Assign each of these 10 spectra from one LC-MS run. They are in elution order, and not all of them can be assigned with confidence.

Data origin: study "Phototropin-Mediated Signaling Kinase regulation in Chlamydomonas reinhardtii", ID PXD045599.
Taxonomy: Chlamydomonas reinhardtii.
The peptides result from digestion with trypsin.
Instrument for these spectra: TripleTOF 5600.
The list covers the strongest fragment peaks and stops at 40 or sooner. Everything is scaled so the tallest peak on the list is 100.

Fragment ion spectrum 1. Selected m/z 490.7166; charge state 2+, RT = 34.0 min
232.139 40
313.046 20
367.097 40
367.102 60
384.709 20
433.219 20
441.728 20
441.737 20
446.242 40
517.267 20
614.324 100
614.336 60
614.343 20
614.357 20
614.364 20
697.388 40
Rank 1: NAT[+79.9663]PAVDGR (prob. 99%)
PTMs: phosphorylation on T3; Bonds covered: 4 of 8; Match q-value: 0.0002
Peak assignments:
232.14 y2
367.10 b3
384.71 y8-H3PO4++
441.73 parent-H3PO4++
446.24 y4
517.27 y5
614.32 y6

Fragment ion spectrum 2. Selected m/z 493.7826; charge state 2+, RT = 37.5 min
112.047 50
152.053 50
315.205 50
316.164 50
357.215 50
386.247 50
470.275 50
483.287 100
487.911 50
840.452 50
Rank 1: NGGKFPAPAK (prob. 90%)
PTMs: none; Bonds covered: 4 of 9; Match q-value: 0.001
Peak assignments:
315.21 y3
316.16 int FPA
386.25 y4
483.29 y5
840.45 b9

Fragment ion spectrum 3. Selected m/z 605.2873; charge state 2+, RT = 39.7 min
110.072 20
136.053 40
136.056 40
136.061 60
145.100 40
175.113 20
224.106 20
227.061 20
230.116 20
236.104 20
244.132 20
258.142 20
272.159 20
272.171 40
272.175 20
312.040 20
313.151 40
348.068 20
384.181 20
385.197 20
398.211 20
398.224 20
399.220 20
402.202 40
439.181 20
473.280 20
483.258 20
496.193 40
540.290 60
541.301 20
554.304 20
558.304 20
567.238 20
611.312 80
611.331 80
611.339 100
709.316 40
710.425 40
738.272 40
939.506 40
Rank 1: TAASAVAAAGS[+79.9663]PR (prob. 99%)
PTMs: phosphorylation on S11; Bonds covered: 7 of 12; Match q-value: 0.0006
Peak assignments:
145.10 a2
230.12 int AAS
244.13 b3
272.17 y2
313.15 b4-H2O
384.18 b5-H2O
398.21 y4-H3PO4
402.20 b5
439.18 y3
483.26 b6-H2O
496.19 y4
540.29 y6-H3PO4
554.30 b7-H2O
567.24 y5
611.33 y7-H3PO4
709.32 y7
939.51 y11-H3PO4

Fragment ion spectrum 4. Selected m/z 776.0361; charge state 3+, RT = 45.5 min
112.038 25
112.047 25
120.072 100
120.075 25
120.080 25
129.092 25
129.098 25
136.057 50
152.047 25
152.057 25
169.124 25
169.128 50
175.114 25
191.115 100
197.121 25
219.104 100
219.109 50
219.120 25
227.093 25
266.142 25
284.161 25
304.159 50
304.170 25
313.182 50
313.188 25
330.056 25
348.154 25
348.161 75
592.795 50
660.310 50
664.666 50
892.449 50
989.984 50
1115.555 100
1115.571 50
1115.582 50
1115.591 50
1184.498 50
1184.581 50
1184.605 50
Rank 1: FAEPVSTPSKS[+79.9663]PEKQEAEER (prob. 30%); alternatively FAEPVST[+79.9663]PSKSPEKQEAEER (prob. 15%); alternatively FAEPVS[+79.9663]TPSKSPEKQEAEER (prob. 10%); alternatively FAEPVSTPS[+79.9663]KSPEKQEAEER (prob. 5%)
Peak assignments (first sequence):
120.08 imm. F
191.12 a2
219.11 b2
304.16 y2
348.15 b3
660.31 y17+++
892.45 y16-H3PO4++

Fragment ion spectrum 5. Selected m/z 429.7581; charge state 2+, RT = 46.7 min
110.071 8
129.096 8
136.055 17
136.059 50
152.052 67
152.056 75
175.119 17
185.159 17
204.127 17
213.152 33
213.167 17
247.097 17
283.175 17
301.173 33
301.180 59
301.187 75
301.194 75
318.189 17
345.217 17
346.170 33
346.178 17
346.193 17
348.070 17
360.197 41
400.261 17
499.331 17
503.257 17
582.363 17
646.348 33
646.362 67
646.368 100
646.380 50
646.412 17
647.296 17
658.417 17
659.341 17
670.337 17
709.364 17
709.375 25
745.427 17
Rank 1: IVM[+15.9949]VVPGK (prob. 98%)
PTMs: oxidation on M3; Bonds covered: 5 of 7; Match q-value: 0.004
Peak assignments:
301.19 y3
360.20 b3
400.26 y4
499.33 y5
582.36 y6-CH4SO
646.36 y6
745.43 y7

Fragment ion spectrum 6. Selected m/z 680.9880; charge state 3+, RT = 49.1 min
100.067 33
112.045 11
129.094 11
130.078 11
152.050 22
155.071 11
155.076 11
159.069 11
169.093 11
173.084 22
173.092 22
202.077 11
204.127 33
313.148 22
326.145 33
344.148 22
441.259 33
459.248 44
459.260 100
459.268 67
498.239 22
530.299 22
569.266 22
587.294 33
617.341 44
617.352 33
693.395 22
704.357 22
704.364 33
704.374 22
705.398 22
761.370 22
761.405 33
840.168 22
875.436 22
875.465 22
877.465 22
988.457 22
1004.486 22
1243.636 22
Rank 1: ATAS[+79.9663]GGAALASVENGSSAPSAGK (prob. 60%); alternatively ATASGGAALAS[+79.9663]VENGSSAPSAGK (prob. 20%); alternatively AT[+79.9663]ASGGAALASVENGSSAPSAGK (prob. 5%)
Peak assignments (first sequence):
173.09 b2
313.15 b4-H3PO4
459.26 y5
498.24 b7-H3PO4
530.30 y6
569.27 b8-H3PO4
704.36 y8
761.37 y9
875.44 y10

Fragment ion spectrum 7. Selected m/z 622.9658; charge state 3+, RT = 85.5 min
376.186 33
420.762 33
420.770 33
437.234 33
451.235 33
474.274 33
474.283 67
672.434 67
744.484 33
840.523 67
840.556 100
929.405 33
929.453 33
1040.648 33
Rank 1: AAS[+79.9663]PGS[+79.9663]PVAEPAVVLWR (prob. 60%)
Peak assignments:
420.76 y7++
474.28 y3
840.52 y7

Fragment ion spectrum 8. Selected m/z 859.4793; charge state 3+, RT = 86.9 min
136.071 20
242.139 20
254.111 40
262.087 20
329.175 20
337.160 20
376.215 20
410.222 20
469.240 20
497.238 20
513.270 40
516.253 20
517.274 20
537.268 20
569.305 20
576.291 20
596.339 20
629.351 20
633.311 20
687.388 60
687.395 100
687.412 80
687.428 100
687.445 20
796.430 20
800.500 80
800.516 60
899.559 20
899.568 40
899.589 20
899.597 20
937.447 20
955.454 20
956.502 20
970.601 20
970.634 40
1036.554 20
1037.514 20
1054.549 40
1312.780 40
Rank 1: LGTGASAAYYVPLPSSAAVIPTIASAK (prob. 60%)
Peak assignments:
376.22 y4
469.24 b6-H2O
513.27 int PSSAAV
687.41 y7
800.50 y8
899.56 y9
937.45 b10-H2O
955.45 b10
970.60 y10
1312.78 y14

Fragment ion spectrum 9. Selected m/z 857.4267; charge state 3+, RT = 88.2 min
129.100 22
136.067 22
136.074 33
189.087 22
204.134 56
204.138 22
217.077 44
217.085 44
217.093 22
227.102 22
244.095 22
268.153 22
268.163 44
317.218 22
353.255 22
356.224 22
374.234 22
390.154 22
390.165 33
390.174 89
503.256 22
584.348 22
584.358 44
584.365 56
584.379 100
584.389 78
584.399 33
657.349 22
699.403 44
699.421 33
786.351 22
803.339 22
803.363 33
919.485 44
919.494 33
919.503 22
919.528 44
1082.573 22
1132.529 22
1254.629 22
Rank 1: SEIPEYLNGELAGDYGYDPLGLGK (prob. 90%)
PTMs: none; Bonds covered: 9 of 23; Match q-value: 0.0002
Peak assignments:
136.07 imm. Y
189.09 a2
204.13 y2
217.09 b2
244.10 int AGD
268.16 int PLG
317.22 y3
374.23 y4
390.17 int PEY
584.38 y6
699.40 y7
919.49 y9
1082.57 y10
1132.53 b10

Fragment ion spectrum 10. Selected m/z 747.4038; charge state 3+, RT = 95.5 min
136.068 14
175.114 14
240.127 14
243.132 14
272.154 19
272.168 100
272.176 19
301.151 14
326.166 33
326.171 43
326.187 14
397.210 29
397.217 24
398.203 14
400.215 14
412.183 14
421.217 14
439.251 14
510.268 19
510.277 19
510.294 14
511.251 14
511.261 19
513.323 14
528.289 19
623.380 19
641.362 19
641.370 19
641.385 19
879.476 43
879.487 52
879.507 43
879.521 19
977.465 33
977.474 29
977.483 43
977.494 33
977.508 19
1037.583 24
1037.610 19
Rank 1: QSAAAVLPLDAILPAAVADT[+79.9663]PR (prob. 60%)
Peak assignments:
272.17 y2
301.15 int SAAA
326.17 int PLD
397.21 int PLDA
412.18 b5-NH3
510.27 b6-H2O
510.29 int PLDAI
511.25 b6-NH3
623.38 int PLDAIL
641.36 b7
879.48 y9-H3PO4
977.51 y19++
1037.58 b11